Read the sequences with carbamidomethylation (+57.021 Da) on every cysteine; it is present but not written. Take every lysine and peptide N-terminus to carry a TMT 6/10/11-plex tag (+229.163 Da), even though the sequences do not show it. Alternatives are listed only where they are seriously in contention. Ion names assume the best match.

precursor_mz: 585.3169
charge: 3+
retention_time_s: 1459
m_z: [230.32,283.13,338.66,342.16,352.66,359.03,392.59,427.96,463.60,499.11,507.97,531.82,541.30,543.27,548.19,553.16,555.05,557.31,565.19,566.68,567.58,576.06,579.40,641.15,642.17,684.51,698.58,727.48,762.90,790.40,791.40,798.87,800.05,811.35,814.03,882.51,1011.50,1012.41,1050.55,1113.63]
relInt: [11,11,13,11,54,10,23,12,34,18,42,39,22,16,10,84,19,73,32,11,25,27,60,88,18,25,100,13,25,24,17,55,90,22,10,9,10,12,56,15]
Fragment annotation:
359.03	y3
641.15	y6
811.35	y8
882.51	y9
1050.55	y11
727.48	y14^2
548.19	b3
352.66	b4^2
507.97	b8^2
1113.63	b9
557.31	b9^2
698.58	b12^2
790.40	b14^2
342.16	y3-NH3
579.40	p-H2O^3
642.17	y6 M+1
Sequence: ASCRPAAAVPGQPSR
Probability: 99%
Molecular formula: C70[13C]4H125N24[15N]O22S; Error: +1.8 ppm; Backbone bonds with an ion: 9 of 14; Organism: Mus musculus; Precursor neutral mass: 1752.929 Da; Stretches of unproven order: S2-C3, P5-A6, P10-Q12, P13-S14

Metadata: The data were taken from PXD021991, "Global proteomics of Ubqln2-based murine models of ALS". The study covers Homo sapiens and Mus musculus. Sample conditions: material: hippocampus; tmt channels: Ubqln2 knockout and wild type littermates mixed; method: TMT10-plex SPS-MS3, Orbitrap Fusion; fraction: 12. The digestion used trypsin. These are CID spectra. Expect fragment mass errors of up to 0.5 m/z.